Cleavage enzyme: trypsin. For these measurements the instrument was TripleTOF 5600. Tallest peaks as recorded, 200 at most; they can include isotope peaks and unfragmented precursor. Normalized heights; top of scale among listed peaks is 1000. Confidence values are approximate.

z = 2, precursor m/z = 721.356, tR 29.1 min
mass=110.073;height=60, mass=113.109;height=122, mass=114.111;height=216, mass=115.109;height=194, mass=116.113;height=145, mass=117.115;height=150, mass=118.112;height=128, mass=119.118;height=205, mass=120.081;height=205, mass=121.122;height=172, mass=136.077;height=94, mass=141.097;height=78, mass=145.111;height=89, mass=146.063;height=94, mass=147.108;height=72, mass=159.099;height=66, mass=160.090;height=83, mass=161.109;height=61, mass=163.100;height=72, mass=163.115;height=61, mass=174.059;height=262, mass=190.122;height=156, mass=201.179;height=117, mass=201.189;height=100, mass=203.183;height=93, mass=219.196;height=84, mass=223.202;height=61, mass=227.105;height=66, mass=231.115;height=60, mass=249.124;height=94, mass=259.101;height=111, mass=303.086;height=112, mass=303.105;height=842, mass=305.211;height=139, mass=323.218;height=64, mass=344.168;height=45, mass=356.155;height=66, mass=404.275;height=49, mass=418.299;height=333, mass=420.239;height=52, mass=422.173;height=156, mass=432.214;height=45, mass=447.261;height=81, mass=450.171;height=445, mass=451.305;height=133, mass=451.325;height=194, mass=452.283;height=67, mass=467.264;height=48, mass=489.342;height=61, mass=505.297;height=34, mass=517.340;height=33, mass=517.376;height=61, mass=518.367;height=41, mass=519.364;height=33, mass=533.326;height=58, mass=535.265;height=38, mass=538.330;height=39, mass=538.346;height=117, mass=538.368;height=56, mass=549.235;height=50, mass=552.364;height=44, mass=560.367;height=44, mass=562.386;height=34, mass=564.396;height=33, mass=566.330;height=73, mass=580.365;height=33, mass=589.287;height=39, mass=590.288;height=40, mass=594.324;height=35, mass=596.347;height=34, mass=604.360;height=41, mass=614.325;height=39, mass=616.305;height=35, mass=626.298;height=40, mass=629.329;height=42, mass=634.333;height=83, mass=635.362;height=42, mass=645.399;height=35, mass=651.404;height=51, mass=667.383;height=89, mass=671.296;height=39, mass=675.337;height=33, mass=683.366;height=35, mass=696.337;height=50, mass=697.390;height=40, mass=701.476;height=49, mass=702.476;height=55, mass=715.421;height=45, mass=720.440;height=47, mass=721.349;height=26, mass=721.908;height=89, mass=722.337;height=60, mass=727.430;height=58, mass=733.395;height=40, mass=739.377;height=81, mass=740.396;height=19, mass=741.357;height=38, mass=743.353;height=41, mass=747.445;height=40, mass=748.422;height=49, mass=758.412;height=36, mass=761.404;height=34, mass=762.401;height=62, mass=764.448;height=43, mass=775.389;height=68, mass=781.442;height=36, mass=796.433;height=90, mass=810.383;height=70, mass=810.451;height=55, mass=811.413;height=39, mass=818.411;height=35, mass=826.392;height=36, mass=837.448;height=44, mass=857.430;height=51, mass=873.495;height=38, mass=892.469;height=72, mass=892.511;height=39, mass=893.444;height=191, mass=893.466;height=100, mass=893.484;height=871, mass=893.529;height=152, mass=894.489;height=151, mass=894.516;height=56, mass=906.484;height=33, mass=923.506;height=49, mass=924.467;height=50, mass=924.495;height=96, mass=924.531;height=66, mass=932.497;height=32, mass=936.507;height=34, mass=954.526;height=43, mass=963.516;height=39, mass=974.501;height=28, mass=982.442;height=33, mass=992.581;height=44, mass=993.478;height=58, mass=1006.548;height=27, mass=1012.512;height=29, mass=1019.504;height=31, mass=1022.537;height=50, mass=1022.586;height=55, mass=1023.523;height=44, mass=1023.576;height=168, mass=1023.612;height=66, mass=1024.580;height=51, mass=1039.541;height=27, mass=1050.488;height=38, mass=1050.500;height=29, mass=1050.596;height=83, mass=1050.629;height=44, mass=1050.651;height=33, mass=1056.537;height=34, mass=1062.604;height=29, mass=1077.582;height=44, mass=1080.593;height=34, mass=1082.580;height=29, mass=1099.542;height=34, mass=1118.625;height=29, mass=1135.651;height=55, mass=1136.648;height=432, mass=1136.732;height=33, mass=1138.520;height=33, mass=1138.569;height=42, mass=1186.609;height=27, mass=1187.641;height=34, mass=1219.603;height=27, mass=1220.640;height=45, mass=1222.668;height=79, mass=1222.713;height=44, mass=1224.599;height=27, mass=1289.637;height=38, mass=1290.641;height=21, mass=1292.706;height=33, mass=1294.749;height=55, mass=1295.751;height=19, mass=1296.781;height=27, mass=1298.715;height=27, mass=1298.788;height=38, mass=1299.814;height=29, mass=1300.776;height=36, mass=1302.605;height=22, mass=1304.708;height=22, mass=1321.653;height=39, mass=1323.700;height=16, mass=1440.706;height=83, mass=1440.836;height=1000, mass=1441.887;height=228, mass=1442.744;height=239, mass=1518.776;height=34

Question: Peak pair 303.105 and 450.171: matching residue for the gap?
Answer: Spacing 147.066 -> phenylalanine (F), residue mass 147.068.

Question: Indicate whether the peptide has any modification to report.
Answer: Yes. What should be reported: acetylation on the N-terminus and an iTRAQ 8-plex tag on K9.

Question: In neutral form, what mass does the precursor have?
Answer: First m/z − 1.00728, then × 2: 1440.697 Da.

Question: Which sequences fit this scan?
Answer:
* [Acetyl]-MEFVPEESK[iTRAQ8plex]	99%

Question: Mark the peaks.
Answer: 893.48: y5, 303.11: b2, 450.17: b3, 174.06: b1, 114.11: reporter ion, 119.12: reporter ion, 115.11: reporter ion, 451.33: y1, 121.12: reporter ion, 422.17: a3, 894.49: y5 M+1, 117.12: reporter ion, 116.11: reporter ion, 305.21: tag ion, 118.11: reporter ion, 113.11: reporter ion, 538.35: y2, 146.06: a1, 796.43: y4, 667.38: y3, 549.24: b4

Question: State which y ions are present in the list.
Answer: y1, y2, y3, y4 and y5.

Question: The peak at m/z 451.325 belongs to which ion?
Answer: The m/z 451.325 peak is y1, meaning the last residue (K), charge 1+.